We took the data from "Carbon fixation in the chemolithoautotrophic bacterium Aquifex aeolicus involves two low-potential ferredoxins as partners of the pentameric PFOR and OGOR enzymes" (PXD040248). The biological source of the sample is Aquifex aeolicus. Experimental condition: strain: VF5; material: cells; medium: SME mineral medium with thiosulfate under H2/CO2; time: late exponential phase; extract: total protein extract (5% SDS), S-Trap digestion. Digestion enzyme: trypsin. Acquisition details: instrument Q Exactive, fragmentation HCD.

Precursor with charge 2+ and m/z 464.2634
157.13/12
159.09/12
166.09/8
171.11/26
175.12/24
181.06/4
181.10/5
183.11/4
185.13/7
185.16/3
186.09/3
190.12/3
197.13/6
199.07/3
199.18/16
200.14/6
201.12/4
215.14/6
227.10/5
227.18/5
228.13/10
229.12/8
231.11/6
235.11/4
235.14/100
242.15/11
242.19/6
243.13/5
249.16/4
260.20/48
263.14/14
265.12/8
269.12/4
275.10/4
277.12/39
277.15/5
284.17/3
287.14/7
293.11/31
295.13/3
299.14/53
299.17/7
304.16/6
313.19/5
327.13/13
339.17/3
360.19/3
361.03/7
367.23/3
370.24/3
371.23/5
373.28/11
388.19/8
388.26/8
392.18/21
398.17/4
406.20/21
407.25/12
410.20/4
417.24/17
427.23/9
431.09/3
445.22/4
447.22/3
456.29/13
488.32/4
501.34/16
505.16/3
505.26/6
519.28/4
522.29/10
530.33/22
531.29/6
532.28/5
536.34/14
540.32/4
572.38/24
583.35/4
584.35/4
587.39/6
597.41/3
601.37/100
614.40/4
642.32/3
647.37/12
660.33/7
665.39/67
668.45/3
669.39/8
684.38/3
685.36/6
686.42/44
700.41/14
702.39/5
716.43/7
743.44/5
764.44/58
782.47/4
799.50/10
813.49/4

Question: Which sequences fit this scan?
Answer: YVEYILK (very high)

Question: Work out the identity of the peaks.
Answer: 235.14 is a2; 242.19 is y2-H2O; 260.20 is y2; 263.14 is b2; 373.28 is y3; 388.19 is int(EYI-H2O); 392.18 is b3; 406.20 is int(EYI); 505.26 is int(VEYI); 519.28 is int(EYIL); 536.34 is y4; 647.37 is y5-H2O; 665.39 is y5

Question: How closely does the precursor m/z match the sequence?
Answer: By calculation the m/z is 464.2629, which means an error of +1.0 ppm.

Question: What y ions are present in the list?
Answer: y2, y3, y4 and y5.

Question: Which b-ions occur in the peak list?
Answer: b2 and b3.